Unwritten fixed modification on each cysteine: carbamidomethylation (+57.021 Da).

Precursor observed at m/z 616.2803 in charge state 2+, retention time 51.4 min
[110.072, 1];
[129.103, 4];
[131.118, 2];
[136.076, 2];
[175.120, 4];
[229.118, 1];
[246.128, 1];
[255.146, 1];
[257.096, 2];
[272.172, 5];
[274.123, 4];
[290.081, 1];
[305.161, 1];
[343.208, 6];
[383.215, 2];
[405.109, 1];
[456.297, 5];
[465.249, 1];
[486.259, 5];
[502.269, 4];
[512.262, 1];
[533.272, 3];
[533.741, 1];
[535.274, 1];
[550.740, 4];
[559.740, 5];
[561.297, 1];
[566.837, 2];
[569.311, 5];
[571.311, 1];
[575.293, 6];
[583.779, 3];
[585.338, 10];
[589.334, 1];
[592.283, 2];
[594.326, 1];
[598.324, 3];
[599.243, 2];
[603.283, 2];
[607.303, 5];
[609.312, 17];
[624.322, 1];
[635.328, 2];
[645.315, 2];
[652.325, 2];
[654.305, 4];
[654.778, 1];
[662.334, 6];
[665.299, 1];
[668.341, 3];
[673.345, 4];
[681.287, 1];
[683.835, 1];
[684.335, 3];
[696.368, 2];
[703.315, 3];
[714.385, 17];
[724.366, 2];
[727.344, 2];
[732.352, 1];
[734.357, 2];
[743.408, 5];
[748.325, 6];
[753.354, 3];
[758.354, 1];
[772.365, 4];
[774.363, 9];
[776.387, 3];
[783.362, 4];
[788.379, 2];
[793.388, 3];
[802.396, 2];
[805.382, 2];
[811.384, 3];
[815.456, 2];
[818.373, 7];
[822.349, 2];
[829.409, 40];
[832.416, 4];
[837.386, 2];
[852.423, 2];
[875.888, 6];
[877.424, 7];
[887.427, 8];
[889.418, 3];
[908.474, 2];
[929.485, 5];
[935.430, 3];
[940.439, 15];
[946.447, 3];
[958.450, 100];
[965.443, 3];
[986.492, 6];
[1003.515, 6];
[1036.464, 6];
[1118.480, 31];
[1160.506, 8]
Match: LCEDEEIAPR, 90%
Mods: only the fixed ones
Monoisotopic mass: 1230.5551 Da
Precursor mass error: -7.3 ppm
Cleavages seen: 9 of 9
Protein match: HEAT repeat-containing protein (BN1205_106360, B6KR25)
Protein positions: 170-179
Precursor neutral mass: 1230.546 Da
Order not fixed by the main ion series: none
Fragment matches: y1 = 175.12 | y2 = 272.17 | y3 = 343.21 | y4 = 456.30 | y5 = 585.34 | y6 = 714.39 | y7 = 829.41 | y8 = 958.45 | y9 = 1118.48 | y9^2 = 559.74 | b2 = 274.12 | y2-NH3 = 255.15 | y6-H2O = 696.37 | y8-H2O = 940.44 | y9-H2O^2 = 550.74 | a2 = 246.13 | int. CE = 290.08 | int. CED = 405.11

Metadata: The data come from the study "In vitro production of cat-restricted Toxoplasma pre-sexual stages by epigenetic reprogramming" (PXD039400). Species listed for the study: Homo sapiens and Toxoplasma gondii RH. The sample: strain: RH AP2XII-1 mAID / AP2XI-2 mAID; material: infected human foreskin fibroblast cells; genotype: AP2XII-1 and AP2XI-2 conditional double knockdown (auxin-inducible degron); treatment: indole-3-acetic acid (AP2 depletion); time: 48 h; medium: DMEM with 10% fetal bovine serum. Proteins were proteolysed with trypsin. The spectra were recorded on Q Exactive HF.